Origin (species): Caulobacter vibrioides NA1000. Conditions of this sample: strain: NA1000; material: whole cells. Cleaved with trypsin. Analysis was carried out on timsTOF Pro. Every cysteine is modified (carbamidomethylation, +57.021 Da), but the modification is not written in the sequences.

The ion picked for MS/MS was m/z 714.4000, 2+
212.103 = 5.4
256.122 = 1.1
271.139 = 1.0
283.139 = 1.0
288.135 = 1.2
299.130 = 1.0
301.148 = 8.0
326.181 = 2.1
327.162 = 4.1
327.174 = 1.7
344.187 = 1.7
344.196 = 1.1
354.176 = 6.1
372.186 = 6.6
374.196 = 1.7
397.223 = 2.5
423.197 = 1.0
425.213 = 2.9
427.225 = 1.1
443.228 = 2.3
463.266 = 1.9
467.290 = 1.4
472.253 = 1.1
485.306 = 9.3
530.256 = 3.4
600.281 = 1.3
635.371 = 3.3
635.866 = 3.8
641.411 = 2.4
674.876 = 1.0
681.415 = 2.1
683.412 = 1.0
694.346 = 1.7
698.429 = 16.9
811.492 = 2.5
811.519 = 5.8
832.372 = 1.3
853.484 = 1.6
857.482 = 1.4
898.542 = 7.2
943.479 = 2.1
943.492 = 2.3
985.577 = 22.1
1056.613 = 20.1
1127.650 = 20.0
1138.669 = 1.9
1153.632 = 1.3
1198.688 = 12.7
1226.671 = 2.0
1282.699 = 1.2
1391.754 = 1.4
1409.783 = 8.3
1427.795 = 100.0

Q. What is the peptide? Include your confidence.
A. GTAAAASSLGRPLAGK, almost certain

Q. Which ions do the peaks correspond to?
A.
b3-H2O	212.103
b4-H2O	283.139
b4	301.148
b5-H2O	354.176
b5	372.186
b6-H2O	425.213
b6	443.228
b11^2	472.253
y5	485.306
b7	530.256
y14^2	635.371
y6	641.411
y7	698.429
y8	811.519
y9	898.542
b11	943.492
y10	985.577
y11	1056.613
y12	1127.650
b13	1153.632
y13	1198.688
precursor	1427.795